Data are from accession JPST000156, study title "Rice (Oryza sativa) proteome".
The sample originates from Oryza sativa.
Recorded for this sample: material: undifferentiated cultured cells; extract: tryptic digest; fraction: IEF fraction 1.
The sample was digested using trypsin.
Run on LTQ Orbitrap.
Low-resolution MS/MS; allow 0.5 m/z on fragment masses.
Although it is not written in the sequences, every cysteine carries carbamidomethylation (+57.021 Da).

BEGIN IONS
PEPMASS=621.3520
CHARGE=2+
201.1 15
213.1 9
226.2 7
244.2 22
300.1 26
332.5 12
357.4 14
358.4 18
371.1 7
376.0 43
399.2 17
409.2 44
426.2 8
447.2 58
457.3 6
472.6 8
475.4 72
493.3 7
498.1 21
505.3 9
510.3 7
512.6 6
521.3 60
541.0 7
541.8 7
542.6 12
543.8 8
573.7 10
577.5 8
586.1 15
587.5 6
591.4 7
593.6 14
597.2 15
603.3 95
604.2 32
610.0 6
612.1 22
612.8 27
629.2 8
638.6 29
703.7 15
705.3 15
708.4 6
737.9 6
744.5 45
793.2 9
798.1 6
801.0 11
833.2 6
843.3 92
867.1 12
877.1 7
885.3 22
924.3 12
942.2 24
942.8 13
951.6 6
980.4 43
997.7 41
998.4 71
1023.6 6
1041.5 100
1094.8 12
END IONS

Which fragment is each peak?
244.2 (y2 +PK), 357.4 (y3 +L), 744.5 (y6 +EEE), 843.3 (y7 +V), 1041.5 (y9 +VV), 521.3 (y9++), 201.1 (b2 +TV), 300.1 (b3 +V), 399.2 (b4 +V), 498.1 (b5 +V), 885.3 (b8 +EEE), 998.4 (b9 +L), 226.2 (y2-H2O), 597.2 (y5-H2O), 1023.6 (y9-H2O), 980.4 (b9-H2O), 371.1 (a4), 612.1 (precursor-H2O++)

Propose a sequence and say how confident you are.
TVVVVEEELPK
Confidence: confident
Other candidates: none

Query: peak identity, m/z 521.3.
It is y9++ at m/z 521.3: the last 9 residues (VVVEEELPK), charge 2+.

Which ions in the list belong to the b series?
b2, b3, b4, b5, b8 and b9.

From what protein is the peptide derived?
4-coumarate--CoA ligase (Os01g0342900, Q0JN07), residues 543 to 553.

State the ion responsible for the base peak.
mz=1041.5; ion=y9; description=the last 9 residues (VVVEEELPK), charge 1+